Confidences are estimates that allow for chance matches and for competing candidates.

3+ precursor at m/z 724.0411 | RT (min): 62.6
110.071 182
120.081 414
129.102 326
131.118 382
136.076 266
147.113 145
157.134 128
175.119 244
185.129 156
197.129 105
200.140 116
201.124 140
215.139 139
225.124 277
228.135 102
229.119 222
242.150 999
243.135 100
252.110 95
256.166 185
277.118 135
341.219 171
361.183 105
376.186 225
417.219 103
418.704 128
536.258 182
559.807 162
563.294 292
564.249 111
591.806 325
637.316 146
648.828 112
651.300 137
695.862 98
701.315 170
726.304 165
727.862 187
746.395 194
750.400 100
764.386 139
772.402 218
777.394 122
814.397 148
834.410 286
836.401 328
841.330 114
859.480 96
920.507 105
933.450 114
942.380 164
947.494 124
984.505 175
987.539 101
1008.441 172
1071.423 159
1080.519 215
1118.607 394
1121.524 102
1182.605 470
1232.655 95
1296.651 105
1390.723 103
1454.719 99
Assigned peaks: 175.119 (y1), 417.219 (y4), 701.315 (y6), 814.397 (y7), 984.505 (y9), 1182.605 (y11), 591.806 (y11++), 1296.651 (y12), 648.828 (y12++), 1454.719 (y14), 727.862 (y14++), 777.394 (y15++), 242.150 (b2), 341.219 (b3), 637.316 (y6-CH4SO), 750.400 (y7-CH4SO), 920.507 (y9-CH4SO), 1118.607 (y11-CH4SO), 559.807 (y11-CH4SO++), 1232.655 (y12-CH4SO), 1390.723 (y14-CH4SO), 695.862 (y14-CH4SO++), 225.124 (b2-NH3), 376.186 (internal VEF), 110.071 (imm. H), 120.081 (imm. F)
Suggested sequence: IQVEFVSANPTGLLHM(+15.99)GNAR [99%]
Molecular formula: C94H152N28O29S; Calculated mass: 2169.1001 Da; Precursor mass error: +0.6 ppm; Bonds covered: 11 of 19; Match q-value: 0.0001; From protein: Arginine--tRNA ligase (argS, A0A857DLB7); Protein positions: 128-147; Species: Dehalobacter restrictus; Observed mass: 2169.101 Da

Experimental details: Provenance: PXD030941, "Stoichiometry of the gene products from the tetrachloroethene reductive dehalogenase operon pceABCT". Species of origin: Dehalobacter restrictus. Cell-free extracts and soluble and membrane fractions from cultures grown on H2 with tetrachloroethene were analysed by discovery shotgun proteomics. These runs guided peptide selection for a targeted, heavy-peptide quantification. The protein sample was treated with trypsin for digestion. The mass spectrometer used was Orbitrap Exploris 480, with HCD as the fragmentation method.